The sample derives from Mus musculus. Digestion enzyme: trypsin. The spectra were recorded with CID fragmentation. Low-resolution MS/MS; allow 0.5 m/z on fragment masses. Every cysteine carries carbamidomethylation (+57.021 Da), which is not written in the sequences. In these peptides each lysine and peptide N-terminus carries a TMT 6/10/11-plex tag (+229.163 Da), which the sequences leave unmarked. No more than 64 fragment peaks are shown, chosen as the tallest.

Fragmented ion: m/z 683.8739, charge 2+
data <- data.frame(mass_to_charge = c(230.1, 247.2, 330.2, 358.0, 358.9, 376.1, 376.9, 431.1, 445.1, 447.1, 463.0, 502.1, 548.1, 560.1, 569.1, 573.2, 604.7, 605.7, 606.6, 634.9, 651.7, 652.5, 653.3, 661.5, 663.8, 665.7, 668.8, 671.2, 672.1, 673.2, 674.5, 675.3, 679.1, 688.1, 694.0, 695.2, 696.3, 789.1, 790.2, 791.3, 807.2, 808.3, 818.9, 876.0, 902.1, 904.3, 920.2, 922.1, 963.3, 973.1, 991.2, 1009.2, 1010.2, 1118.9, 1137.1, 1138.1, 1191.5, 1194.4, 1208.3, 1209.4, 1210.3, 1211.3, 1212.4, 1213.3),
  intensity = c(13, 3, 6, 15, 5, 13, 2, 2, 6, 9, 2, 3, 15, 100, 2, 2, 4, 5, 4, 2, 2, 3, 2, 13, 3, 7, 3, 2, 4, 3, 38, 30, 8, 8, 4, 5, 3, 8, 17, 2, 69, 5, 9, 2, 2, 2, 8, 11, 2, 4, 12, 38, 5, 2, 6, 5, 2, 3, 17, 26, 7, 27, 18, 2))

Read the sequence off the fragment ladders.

Neutral precursor mass: 1365.733 Da, from m/z 683.8739 at charge 2+.

y-ion ladder, read starting at the C-terminus, from H2O plus a proton (19.018):
y1 376.1: +357.1 = K(+229.16)
y2 447.1: +71.0 = A
y3 548.1: +101.0 = T
y4 679.1: +131.0 = M
y5 807.2: +128.1 = Q
y6 922.1: +114.9 = D
y7 1009.2: +87.1 = S
Gap between the last y ion and the whole peptide (MH+): 357.5 = Q with the terminal +229.16

b-ion ladder, read starting at the N-terminus, from a single proton (1.007):
b1 358.0: +357.0 = Q with the terminal +229.16
b2 445.1: +87.1 = S
b3 560.1: +115.0 = D
b4 688.1: +128.0 = Q
b6 920.2: +232.1 = maybe M + T; order not shown
b7 991.2: +71.0 = A
Delta mass, final b ion to full peptide (MH+ minus water): 357.5 = K(+229.16)

The match is QSDQMTAK (calculated mass 1365.733 Da).

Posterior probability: 99%
Fragment matches:
b1+ 358.0
b1+ M+1 358.9
y1+ 376.1
b2+ 445.1
y2+ 447.1
y3+ 548.1
b3+ 560.1
b4-NH3+ 671.2
prec-H2O++ 674.5
y4+ 679.1
b4+ 688.1
y5-NH3+ 790.2
y5-NH3+ M+1 791.3
y5+ 807.2
y5+ M+1 808.3
b6-H2O+ 902.1
y6-H2O+ 904.3
b6+ 920.2
y6+ 922.1
a7+ 963.3
b7-H2O+ 973.1
b7+ 991.2
y7+ 1009.2
y7+ M+1 1010.2